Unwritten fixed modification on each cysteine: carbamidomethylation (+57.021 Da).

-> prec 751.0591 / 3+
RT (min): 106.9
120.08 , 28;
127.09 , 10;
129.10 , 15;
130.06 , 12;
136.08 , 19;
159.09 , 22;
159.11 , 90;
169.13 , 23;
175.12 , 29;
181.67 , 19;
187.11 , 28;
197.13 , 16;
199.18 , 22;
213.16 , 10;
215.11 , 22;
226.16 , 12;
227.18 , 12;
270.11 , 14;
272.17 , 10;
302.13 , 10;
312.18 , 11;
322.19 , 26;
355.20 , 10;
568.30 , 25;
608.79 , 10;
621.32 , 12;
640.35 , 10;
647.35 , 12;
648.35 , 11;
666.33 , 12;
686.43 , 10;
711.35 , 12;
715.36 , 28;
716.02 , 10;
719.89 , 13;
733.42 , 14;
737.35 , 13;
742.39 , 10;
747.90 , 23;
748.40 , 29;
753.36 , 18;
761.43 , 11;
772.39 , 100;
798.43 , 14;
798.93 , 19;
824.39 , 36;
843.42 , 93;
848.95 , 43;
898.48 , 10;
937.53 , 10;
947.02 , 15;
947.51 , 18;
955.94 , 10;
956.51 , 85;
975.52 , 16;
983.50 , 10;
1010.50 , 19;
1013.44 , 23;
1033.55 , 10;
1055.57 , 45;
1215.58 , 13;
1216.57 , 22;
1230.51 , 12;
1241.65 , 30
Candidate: SVDGPVTTGPVWVLAGFGAQHR (confidence 0.99)
Precursor mass error: +0.4 ppm
Intensity explained: 62%
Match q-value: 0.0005
Protein: Polyketide synthase Pks13 (pks13, I6X8D2)
Residues: 703-724
Species: Mycobacterium tuberculosis
Measured neutral mass: 2250.155 Da
Order taken from the database: S1-V2, G9-V11, G18-Q20
Marked peaks:
| m/z | ion |
|---|---|
| 772.39 | y7 |
| 843.42 | y8 |
| 159.11 | a2 |
| 956.51 | y9 |
| 1055.57 | y10 |
| 848.95 | y16^2 |
| 1241.65 | y11 |
| 175.12 | y1 |
| 748.40 | y14^2+i |
| 187.11 | b2 |
| 120.08 | Imm-F |
| 715.36 | y6 |
| 568.30 | y5 |
| 747.90 | y14^2 |
| 169.13 | internal PV-CO |
| 159.09 | Imm-W |
| 1010.50 | b11 |
| 197.13 | internal PV |
| 975.52 | y19^2 |
| 947.02 | y18^2 |
| 798.43 | y15^2 |
| 270.11 | internal DGP |
| 621.32 | y11^2 |
| 312.18 | y2 |
| 302.13 | b3 |
| 355.20 | internal GPVT |
| 213.16 | internal VL |
| 898.48 | y17^2 |

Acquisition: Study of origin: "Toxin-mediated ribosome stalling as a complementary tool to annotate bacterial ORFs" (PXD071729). Species sampled: Mycobacterium tuberculosis H37Rv. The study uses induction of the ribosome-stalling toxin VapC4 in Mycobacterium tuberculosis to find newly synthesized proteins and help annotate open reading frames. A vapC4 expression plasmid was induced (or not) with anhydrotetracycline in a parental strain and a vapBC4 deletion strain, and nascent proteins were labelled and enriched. Proteolysis was carried out with trypsin. The peptides were measured on Orbitrap Eclipse.